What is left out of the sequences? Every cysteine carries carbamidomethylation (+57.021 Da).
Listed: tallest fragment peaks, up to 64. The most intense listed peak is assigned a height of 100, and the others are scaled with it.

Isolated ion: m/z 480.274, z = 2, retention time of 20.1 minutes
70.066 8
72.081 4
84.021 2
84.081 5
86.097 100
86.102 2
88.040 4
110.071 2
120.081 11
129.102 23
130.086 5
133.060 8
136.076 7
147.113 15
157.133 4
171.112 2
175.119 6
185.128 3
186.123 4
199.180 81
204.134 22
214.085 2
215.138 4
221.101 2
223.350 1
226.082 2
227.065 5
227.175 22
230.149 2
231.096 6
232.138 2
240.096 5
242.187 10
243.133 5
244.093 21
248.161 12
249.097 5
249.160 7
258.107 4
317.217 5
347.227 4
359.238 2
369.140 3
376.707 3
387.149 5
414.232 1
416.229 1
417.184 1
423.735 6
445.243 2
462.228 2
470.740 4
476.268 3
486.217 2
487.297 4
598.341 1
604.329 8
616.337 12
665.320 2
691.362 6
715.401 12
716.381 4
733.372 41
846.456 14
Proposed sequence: LLEQEVTK
Match confidence: 99%
Modified residues: none; Molecular formula: C42H74N10O15; Theoretical neutral mass: 958.5335 Da; Cleavages seen: 7 of 7; Protein: K Homology domain-containing protein (PSYICH_LOCUS14399, A0A9P0D9W0); Order not shown by the fragments: none
Identified fragments:
70.066 8 ?
72.081 4 immonium V
84.021 2 ?
84.081 5 immonium K-17
86.097 100 immonium L/I
86.102 2 ?
88.040 4 ?
110.071 2 ?
120.081 11 ?
129.102 23 y1-18
130.086 5 y1-17
133.060 8 ?
136.076 7 ?
147.113 15 y1
157.133 4 ?
171.112 2 ?
175.119 6 ?
185.128 3 ?
186.123 4 ?
199.180 81 a2
204.134 22 ?
214.085 2 ?
215.138 4 internal LE-28
221.101 2 ?
223.350 1 ?
226.082 2 ?
227.065 5 ?
227.175 22 b2
230.149 2 y2-18
231.096 6 ?
232.138 2 ?
240.096 5 internal EQ-18
242.187 10 ?
243.133 5 internal LE
244.093 21 ?
248.161 12 y2
249.097 5 ?
249.160 7 ?
258.107 4 internal EQ
317.217 5 ?
347.227 4 y3
359.238 2 ?
369.140 3 internal EQE-18
376.707 3 ?
387.149 5 internal EQE
414.232 1 ?
416.229 1 ?
417.184 1 ?
423.735 6 y7^2+
445.243 2 ?
462.228 2 ?
470.740 4 ?
476.268 3 y4
486.217 2 internal EQEV
487.297 4 ?
598.341 1 ?
604.329 8 y5
616.337 12 ?
665.320 2 ?
691.362 6 ?
715.401 12 ?
716.381 4 ?
733.372 41 y6
846.456 14 y7

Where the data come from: Material from Psylliodes chrysocephalus was analysed. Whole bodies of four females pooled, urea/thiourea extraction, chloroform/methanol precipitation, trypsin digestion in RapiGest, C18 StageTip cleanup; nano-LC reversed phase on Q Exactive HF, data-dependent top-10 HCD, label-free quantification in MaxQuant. Sample conditions: material: whole body, adult females (pool of 4). Proteins were subjected to digestion with trypsin. Fragmentation | HCD.